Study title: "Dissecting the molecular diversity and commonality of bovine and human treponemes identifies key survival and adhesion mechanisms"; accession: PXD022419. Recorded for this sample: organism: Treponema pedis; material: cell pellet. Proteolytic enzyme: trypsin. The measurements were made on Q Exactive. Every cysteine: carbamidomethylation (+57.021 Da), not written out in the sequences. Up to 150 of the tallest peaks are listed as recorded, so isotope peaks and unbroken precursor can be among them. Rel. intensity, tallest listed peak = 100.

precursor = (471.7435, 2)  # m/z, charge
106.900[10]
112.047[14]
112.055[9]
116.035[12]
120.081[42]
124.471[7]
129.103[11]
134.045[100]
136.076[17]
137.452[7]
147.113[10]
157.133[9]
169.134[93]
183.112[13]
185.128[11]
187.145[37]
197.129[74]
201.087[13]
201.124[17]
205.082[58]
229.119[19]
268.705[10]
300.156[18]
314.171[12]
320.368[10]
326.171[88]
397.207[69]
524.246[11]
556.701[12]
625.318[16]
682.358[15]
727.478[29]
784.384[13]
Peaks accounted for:
134.05	y1
205.08	y2
229.12	b2
326.17	b3
625.32	b6
116.04	y1-H2O
300.16	y3-H2O
201.12	a2
314.17	internal EAL
397.21	internal PVEA
Match: LDPVEALAD
Confidence in the match: secure
Modified residues: none
Formula: C41H67N9O16
Mass error: +2.0 ppm
Share of listed intensity explained: 46%
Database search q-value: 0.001
Protein: Permease (TPE_0415, S6A2R8)
Measured neutral mass: 941.472 Da